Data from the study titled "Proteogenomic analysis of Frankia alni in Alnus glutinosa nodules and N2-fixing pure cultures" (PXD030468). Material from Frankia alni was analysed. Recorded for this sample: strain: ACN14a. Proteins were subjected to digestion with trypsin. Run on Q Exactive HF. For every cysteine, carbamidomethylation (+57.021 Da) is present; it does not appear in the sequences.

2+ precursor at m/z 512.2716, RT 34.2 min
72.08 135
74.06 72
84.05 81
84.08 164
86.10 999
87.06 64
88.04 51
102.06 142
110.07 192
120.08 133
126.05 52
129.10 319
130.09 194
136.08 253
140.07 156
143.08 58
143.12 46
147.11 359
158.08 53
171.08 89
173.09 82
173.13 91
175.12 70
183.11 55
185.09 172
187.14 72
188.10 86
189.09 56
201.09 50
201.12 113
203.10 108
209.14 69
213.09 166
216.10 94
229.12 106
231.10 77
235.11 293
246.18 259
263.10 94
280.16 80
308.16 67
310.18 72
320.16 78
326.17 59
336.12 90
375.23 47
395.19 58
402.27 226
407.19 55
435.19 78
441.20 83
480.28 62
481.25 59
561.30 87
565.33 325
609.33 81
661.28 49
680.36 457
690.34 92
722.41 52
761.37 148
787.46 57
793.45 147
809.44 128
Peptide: ETLDYGVVK, 0.99
PTMs: none; Elemental formula: C46H74N10O16; Calculated monoisotopic mass: 1022.5284 Da; Precursor error: +0.2 ppm; Explained intensity: 61%; Bond coverage: 6 of 8; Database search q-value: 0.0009; Protein match: Fructose-bisphosphate aldolase (fbaA, Q0RBA8); Protein's organism: Frankia alni; Measured neutral mass: 1022.529 Da; Order not shown by the fragments: E1-T2, G6-V7
Peaks accounted for: 72.08 (immonium V), 74.06 (immonium T), 84.05 (immonium E-H2O), 84.08 (immonium K-NH3), 86.10 (immonium L/I), 88.04 (immonium D), 102.06 (a(1)), 129.10 (y(1)-H2O), 130.09 (y(1)-NH3), 136.08 (immonium Y), 147.11 (y(1)), 201.12 (int LD-CO), 203.10 (a(2)), 213.09 (b(2)-H2O), 229.12 (int LD), 231.10 (b(2)), 246.18 (y(2)), 320.16 (int YGV), 326.17 (b(3)-H2O), 336.12 (int DYG), 402.27 (y(4)), 435.19 (int DYGV), 441.20 (b(4)-H2O), 565.33 (y(5)), 661.28 (b(6)-H2O), 680.36 (y(6)), 793.45 (y(7))